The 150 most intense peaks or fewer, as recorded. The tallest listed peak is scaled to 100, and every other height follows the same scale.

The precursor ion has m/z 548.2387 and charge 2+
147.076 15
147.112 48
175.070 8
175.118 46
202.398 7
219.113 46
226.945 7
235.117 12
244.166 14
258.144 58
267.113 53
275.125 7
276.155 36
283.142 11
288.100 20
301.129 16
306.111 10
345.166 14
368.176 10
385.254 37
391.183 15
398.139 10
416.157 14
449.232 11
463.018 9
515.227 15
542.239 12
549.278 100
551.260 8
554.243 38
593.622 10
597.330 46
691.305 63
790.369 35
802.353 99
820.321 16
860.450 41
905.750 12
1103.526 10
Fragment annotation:
* 147.076 = a(2)
* 147.112 = y(1)
* 175.070 = b(2)
* 258.144 = y(2)-H2O
* 276.155 = y(2)
* 288.100 = b(3)-H2O
* 306.111 = b(3)
* 368.176 = internal MVH
* 391.183 = y(3)
* 416.157 = internal HYD
* 515.227 = internal VHYD
* 542.239 = b(5)
* 554.243 = y(4)
* 691.305 = y(5)
* 790.369 = y(6)
* 820.321 = b(7)
Peptide call: SSMVHYDEK, probability 0.90
Theoretical neutral mass: 1094.4703 Da; Mass error: -6.8 ppm; Cleavages seen: 7 of 8; Observed mass: 1094.463 Da; Order not shown by the fragments: none

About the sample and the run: The sample was taken from Arabidopsis thaliana. The proteins were cleaved with trypsin.